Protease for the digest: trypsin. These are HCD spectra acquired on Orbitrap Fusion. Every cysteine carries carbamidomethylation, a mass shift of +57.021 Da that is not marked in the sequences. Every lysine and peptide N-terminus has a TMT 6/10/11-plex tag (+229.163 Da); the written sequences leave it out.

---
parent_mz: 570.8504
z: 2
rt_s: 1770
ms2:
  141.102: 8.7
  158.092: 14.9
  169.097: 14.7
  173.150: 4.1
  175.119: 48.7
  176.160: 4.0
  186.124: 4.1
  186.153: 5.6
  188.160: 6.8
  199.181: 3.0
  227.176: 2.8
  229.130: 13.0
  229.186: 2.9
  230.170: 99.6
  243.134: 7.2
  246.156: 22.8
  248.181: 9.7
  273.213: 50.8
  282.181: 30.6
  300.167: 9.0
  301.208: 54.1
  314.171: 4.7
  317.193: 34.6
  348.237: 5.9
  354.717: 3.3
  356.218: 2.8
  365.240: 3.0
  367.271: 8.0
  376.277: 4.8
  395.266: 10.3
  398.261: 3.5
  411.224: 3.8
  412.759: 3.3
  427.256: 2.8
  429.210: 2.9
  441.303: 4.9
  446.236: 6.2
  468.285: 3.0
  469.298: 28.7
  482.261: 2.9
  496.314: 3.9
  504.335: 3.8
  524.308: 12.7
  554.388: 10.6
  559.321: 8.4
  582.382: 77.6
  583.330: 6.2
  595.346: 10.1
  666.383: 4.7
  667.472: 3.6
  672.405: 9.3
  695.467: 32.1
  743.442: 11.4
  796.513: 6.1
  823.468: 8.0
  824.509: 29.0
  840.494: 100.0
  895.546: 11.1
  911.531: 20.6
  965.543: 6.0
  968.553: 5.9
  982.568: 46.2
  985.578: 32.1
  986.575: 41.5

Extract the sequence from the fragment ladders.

Taking the precursor at m/z 570.8504 with its charge of 2+, we get a neutral mass of 1139.686 Da.

With water plus a proton (19.018) as the starting point, the y ladder from the C-terminus reads:
y1 175.119: +156.101 = R
y2 246.156: +71.037 = A
y3 317.193: +71.037 = A
y4 446.236: +129.043 = E
y5 559.321: +113.085 = L/I
y6 672.405: +113.084 = L/I
y7 743.442: +71.037 = A
y8 840.494: +97.052 = P
Intact peptide (MH+) less the final y ion: 300.20 = A with the terminal +229.16

b-ion series, N-terminus onward, starting at 1.007 (a proton):
b1 301.208: +300.201 = A with the terminal +229.16
b2 398.261: +97.053 = P
b3 469.298: +71.037 = A
b4 582.382: +113.084 = L/I
b5 695.467: +113.085 = L/I
b6 824.509: +129.042 = E
b7 895.546: +71.037 = A
End of the b ladder to MH+ - H2O: 227.14 = maybe A + R, or L/I + N, or Q + V; order not shown

The peptide in the match is APALLEAAR, at 1139.687 Da by calculation. The steps do not tell L from I, so the letters chosen there are not shown by the ladders.

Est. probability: 99%
Fragment annotation: 840.494 is y(8), 230.170 is intact tag, 582.382 is b(4), 301.208 is b(1), 273.213 is a(1), 175.119 is y(1), 317.193 is y(3), 695.467 is b(5), 282.181 is int(PAL), 824.509 is b(6), 469.298 is b(3), 246.156 is y(2), 158.092 is y(1)-NH3, 169.097 is int(PA), 229.130 is y(2)-NH3, 524.308 is int(PALLE), 743.442 is y(7), 895.546 is b(7), 554.388 is a(4), 395.266 is int(PALL), 595.346 is int(PALLEA), 672.405 is y(6), 300.167 is y(3)-NH3, 141.102 is int(PA-CO), 559.321 is y(5), 823.468 is y(8)-NH3, 243.134 is int(LE), 446.236 is y(4), 796.513 is a(6), 441.303 is a(3), 314.171 is int(LEA), 667.472 is a(5), 398.261 is b(2), 199.181 is int(LL-CO), 429.210 is y(4)-NH3, 227.176 is int(LL), 427.256 is int(ALLE), 356.218 is int(LLE)